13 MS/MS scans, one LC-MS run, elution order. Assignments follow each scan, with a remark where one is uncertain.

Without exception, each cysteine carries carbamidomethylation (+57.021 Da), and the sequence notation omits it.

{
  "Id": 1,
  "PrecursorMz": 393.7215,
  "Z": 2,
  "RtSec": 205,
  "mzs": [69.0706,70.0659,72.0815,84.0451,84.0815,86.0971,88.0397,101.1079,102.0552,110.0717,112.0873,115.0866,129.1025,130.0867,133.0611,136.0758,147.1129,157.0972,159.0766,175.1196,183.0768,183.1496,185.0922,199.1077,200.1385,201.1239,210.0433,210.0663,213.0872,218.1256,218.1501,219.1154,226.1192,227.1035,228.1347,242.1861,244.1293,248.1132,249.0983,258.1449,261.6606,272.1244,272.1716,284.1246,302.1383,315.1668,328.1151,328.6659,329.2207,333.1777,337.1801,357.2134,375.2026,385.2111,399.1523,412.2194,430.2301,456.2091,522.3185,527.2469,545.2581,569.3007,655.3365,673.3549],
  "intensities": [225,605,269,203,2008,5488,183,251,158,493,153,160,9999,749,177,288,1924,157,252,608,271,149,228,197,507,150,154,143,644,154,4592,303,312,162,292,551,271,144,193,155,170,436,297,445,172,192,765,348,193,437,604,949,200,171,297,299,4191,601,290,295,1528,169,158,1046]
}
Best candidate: IKDPDAK
How sure: 0.98
Also possible: -
Matched intensity: 84% | Bonds covered: 6 of 6 | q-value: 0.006
Annotation:
70.07  immonium P
84.08  immonium K-NH3
86.10  immonium L/I
88.04  immonium D
101.11  immonium K
129.10  y1-H2O+
130.09  y1-NH3+
147.11  y1+
185.09  int. DP-CO
200.14  y2-H2O+
201.12  y2-NH3+
213.09  int. DP
218.15  y2+
242.19  b2+
244.13  int. KD
284.12  int. PDA
315.17  y3-H2O+
328.12  int. DPD
328.67  y6-NH3++
329.22  a3+
333.18  y3+
337.18  y6++
357.21  b3+
385.21  precursor-NH3++
399.15  int. DPDA
412.22  y4-H2O+
430.23  y4+
456.21  int. KDPD
527.25  y5-H2O+
545.26  y5+
655.34  y6-H2O+
673.35  y6+

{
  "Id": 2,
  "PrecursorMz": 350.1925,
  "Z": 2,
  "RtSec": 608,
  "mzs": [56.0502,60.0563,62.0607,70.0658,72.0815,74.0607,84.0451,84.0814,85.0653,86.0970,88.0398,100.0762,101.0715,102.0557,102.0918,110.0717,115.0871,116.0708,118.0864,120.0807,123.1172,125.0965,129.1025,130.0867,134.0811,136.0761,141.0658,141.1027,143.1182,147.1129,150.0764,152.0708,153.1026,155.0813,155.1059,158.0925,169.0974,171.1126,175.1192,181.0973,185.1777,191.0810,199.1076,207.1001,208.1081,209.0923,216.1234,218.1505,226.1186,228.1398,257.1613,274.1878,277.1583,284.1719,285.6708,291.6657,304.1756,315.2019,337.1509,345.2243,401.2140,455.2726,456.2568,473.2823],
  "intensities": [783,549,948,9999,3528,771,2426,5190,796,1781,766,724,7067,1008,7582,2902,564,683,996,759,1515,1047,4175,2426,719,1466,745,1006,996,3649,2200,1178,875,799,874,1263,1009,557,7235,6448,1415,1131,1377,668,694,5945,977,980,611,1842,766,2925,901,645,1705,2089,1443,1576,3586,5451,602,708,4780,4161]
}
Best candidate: unidentified

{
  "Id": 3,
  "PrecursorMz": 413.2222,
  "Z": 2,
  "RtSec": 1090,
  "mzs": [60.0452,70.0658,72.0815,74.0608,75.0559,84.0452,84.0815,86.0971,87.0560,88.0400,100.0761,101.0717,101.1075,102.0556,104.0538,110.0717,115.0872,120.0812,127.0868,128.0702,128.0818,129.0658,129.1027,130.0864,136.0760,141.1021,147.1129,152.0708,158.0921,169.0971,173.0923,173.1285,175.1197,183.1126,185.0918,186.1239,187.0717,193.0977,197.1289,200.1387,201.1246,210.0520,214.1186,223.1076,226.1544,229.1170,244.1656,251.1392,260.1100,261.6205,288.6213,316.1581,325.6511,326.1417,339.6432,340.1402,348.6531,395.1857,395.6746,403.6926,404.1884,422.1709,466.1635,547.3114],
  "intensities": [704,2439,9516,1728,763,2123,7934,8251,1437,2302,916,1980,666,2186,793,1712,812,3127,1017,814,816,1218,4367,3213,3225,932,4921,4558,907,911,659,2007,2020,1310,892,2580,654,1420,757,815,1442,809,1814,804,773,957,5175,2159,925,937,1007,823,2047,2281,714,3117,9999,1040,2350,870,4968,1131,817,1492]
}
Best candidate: unknown

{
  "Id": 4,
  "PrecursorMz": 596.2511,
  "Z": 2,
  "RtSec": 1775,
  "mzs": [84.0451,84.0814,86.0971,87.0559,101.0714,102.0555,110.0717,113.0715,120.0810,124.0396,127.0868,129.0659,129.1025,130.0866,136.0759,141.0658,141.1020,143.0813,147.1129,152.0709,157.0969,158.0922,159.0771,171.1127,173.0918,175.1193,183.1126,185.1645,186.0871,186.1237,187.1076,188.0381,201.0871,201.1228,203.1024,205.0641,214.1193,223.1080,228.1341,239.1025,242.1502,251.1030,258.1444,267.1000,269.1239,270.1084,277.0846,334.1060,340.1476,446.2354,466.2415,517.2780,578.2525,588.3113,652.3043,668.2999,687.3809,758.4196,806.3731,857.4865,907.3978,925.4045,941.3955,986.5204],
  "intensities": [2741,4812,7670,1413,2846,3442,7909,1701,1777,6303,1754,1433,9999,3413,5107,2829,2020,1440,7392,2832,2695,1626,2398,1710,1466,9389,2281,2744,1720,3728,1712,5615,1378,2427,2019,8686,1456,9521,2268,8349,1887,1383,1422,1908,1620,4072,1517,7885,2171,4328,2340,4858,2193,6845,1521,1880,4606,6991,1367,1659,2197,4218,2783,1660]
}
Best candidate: unidentified

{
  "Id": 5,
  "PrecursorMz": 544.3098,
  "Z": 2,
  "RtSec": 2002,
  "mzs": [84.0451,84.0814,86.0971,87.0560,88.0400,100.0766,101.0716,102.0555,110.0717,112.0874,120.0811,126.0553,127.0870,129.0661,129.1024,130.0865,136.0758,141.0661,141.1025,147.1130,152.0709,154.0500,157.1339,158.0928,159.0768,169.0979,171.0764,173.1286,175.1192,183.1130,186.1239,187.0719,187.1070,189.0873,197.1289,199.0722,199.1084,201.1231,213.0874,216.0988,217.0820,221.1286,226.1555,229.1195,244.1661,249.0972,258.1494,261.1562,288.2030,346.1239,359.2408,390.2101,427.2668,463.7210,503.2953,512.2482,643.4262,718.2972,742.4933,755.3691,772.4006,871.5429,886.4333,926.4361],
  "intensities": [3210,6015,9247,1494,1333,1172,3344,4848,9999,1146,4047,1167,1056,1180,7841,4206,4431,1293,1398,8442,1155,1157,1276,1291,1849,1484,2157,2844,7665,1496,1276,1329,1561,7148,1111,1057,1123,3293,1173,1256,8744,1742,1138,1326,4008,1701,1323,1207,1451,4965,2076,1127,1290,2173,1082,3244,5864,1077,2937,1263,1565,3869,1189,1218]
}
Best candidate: SEEVLRGLGK
How sure: 0.75
Also possible: another sequence or form (confidence 0.25)
Annotation:
84.05  immonium E-H2O
84.08  immonium K-NH3
86.10  immonium L/I
102.06  immonium E
112.09  immonium R-NH3
129.10  y1-H2O+
130.09  y1-NH3+
147.11  y1+
186.12  y2-H2O+
187.11  y2-NH3+
189.09  a2+
199.07  b2-H2O+
217.08  b2+
346.12  b3+
427.27  y8-H2O++
643.43  y6+
742.49  y7+
871.54  y8+

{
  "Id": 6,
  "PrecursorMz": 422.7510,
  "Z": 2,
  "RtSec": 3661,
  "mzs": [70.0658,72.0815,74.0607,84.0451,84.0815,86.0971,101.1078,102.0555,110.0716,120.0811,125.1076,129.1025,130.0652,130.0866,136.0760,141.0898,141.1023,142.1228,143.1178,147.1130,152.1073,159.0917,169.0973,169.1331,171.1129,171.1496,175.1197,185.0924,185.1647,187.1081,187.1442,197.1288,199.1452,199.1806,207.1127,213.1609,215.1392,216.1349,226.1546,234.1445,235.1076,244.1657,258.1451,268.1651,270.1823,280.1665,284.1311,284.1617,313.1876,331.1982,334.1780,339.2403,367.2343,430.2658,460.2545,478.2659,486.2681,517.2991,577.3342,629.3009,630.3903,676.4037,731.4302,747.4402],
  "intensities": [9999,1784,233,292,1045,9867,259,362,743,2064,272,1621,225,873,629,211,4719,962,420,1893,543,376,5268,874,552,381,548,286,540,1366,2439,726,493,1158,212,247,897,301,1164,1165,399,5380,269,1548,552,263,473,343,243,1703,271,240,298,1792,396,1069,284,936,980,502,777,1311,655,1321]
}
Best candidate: none found

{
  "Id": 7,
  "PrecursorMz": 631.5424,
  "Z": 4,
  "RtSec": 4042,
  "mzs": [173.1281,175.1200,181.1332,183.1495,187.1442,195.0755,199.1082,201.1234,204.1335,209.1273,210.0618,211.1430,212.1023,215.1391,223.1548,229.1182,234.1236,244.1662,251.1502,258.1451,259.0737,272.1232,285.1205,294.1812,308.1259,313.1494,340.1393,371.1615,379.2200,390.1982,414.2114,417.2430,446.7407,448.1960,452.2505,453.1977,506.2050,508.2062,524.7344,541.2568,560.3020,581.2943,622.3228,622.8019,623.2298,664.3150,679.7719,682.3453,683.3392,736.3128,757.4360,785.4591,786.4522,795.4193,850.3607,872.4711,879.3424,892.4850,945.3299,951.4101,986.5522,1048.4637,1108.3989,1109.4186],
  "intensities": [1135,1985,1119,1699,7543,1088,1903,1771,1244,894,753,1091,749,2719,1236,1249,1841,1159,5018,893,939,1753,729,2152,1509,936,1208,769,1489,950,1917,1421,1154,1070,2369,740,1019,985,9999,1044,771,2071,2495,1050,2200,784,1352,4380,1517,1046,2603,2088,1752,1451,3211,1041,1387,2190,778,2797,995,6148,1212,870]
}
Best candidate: unknown

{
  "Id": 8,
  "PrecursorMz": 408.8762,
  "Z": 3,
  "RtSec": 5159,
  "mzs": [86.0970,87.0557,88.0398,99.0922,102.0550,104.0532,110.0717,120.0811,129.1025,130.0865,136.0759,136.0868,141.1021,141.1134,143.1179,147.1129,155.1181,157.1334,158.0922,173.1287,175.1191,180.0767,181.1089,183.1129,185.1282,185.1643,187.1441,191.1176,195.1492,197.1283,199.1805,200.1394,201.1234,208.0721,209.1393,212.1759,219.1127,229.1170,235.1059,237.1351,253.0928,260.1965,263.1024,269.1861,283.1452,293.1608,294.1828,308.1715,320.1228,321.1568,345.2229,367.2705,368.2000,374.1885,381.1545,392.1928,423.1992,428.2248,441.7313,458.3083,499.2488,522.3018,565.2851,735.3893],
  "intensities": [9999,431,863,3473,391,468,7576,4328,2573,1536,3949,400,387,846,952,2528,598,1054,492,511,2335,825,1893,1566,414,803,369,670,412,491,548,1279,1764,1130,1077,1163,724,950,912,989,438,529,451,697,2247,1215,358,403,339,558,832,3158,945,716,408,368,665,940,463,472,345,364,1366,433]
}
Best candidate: no confident match

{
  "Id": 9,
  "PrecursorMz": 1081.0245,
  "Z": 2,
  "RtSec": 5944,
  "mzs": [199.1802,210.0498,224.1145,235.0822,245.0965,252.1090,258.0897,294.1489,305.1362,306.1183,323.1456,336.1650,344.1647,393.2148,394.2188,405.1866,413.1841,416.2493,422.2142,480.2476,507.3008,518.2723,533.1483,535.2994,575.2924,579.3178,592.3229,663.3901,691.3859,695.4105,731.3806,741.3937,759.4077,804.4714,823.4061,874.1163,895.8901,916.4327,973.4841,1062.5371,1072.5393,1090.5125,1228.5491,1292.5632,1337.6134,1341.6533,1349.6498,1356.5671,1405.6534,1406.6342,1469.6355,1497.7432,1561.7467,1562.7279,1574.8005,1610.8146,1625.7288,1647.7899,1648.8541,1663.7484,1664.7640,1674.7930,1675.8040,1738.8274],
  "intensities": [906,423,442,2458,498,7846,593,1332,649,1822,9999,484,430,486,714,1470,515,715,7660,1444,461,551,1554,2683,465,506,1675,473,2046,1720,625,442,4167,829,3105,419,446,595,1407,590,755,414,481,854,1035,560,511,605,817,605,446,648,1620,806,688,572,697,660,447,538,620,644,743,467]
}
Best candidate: no confident match

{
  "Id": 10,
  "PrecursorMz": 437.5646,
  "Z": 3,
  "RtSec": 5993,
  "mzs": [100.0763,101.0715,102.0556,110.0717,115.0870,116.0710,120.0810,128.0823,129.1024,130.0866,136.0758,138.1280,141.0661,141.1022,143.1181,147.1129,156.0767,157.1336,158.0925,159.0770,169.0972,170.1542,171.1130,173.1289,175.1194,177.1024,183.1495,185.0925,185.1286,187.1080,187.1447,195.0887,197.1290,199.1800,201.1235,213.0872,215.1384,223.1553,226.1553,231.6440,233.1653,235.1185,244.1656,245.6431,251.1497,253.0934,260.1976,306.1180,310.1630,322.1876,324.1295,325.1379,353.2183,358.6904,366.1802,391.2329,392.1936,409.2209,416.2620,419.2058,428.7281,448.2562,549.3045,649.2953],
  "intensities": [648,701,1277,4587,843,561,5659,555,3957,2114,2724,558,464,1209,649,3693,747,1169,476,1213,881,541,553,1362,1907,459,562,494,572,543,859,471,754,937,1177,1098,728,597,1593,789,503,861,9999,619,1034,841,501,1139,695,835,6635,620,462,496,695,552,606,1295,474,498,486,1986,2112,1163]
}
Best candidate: ADHIPDLTGFPK
How sure: 0.98
Also possible: -
Matched intensity: 64% | Bonds covered: 7 of 11 | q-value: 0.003
Annotation:
110.07  immonium H
120.08  immonium F
129.10  y1-H2O+
130.09  y1-NH3+
147.11  y1+
159.08  a2+
185.09  int. PD-CO
187.14  int. LT-CO
197.13  int. LT-H2O
213.09  int. PD
215.14  int. LT
223.16  int. HI-CO
226.16  y2-H2O+
244.17  y2+
251.15  int. HI
253.09  int. DH
306.12  b3-H2O+
324.13  b3+
366.18  int. DHI
391.23  y3+
419.21  b4-H2O+
428.73  y8-H2O++
448.26  y4+
549.30  y5+
649.30  b6+

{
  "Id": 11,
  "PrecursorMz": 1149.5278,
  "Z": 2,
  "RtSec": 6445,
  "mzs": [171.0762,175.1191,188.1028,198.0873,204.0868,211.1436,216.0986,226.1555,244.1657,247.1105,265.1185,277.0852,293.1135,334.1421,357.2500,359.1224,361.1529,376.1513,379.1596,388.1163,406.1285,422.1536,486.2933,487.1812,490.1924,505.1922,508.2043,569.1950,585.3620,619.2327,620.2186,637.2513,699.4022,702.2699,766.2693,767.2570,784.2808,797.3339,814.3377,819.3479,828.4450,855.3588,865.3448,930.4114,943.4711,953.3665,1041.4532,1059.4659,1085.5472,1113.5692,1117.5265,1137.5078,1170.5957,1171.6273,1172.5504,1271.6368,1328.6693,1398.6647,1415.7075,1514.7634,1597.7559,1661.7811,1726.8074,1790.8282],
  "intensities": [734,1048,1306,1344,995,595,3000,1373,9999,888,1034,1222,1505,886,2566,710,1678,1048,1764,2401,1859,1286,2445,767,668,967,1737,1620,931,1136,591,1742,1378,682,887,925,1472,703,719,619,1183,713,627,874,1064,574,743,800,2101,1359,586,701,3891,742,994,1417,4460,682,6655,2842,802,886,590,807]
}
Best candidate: NTYEEM[Oxidation]VSGTGGLDENVELPK
How sure: 0.99
Also possible: -
Matched intensity: 83% | Bonds covered: 17 of 20 | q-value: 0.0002
Annotation:
188.10  a2+
198.09  b2-H2O+
211.14  int. LP
216.10  b2+
226.16  y2-H2O+
244.17  y2+
247.11  int. M[Oxidation]V
265.12  int. TY
277.09  int. EM[Oxidation]
293.11  int. YE
334.14  int. M[Oxidation]VS
357.25  y3+
359.12  int. DEN
361.15  b3-H2O+
376.15  int. EM[Oxidation]V
379.16  b3+
388.12  int. EEM[Oxidation]-H2O
406.13  int. EEM[Oxidation]
422.15  int. YEE
486.29  y4+
490.19  b4-H2O+
505.19  int. EEM[Oxidation]V
508.20  b4+
585.36  y5+
619.23  b5-H2O+
620.22  b5-NH3+
637.25  b5+
699.40  y6+
766.27  b6-H2O+
767.26  b6-NH3+
784.28  b6+
819.35  b7-CH4SO+
828.45  y7+
865.34  b7-H2O+
943.47  y8+
953.37  b8-NH3+
1113.57  y10+
1117.53  precursor-CH4SO++
1170.60  y11+
1271.64  y12+
1328.67  y13+
1398.66  y14-NH3+
1415.71  y14+
1514.76  y15+
1661.78  y16+
1790.83  y17+

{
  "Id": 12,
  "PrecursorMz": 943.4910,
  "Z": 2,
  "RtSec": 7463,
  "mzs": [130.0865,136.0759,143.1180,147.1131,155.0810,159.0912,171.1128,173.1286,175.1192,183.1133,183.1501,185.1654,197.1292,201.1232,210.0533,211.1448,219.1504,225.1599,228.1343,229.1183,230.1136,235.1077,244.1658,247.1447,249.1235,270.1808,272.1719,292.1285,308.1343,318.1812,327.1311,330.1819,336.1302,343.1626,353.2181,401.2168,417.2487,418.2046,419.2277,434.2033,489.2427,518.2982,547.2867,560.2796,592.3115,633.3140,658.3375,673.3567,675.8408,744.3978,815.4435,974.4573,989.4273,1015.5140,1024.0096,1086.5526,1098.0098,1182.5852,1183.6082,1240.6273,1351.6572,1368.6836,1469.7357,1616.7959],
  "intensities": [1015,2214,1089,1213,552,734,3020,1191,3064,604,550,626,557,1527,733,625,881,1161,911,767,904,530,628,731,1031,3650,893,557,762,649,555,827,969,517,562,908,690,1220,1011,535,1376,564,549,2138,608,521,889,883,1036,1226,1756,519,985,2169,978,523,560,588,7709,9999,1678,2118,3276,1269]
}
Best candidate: not identified

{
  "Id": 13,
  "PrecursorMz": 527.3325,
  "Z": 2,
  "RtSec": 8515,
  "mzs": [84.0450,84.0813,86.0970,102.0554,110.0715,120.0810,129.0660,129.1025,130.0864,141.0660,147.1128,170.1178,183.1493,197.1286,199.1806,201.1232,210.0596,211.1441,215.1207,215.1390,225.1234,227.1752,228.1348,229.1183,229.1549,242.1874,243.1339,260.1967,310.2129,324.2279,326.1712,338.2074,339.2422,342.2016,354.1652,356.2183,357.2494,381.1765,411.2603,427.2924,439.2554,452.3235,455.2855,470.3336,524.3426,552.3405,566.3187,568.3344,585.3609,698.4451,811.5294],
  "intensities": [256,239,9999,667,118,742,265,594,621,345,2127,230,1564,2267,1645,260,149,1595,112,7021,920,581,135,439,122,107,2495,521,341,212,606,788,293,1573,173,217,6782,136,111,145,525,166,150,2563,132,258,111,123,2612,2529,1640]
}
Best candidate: ELLLDLPIK
How sure: 0.99
Also possible: -
Matched intensity: 90% | Bonds covered: 7 of 8 | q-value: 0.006
Annotation:
84.05  immonium E-H2O
84.08  immonium K-NH3
86.10  immonium L/I
102.06  a1+
129.10  y1-H2O+
130.09  y1-NH3+
147.11  y1+
183.15  int. LP-CO
199.18  int. LL-CO
201.12  int. LD-CO
211.14  int. LP
215.14  a2+
225.12  b2-H2O+
227.18  int. LL
229.12  int. LD
242.19  y2-H2O+
243.13  b2+
260.20  y2+
324.23  int. LPI
326.17  int. DLP
338.21  b3-H2O+
342.20  int. LLD
356.22  b3+
357.25  y3+
439.26  int. LDLP
452.32  y4-H2O+
455.29  int. LLLD
470.33  y4+
566.32  b5-H2O+
568.33  y5-NH3+
585.36  y5+
698.45  y6+
811.53  y7+

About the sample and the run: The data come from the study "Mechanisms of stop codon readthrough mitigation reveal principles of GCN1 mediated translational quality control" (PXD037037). The study's record names Caenorhabditis elegans and Homo sapiens. Proteolysis: trypsin. These are HCD spectra acquired on Q Exactive HF.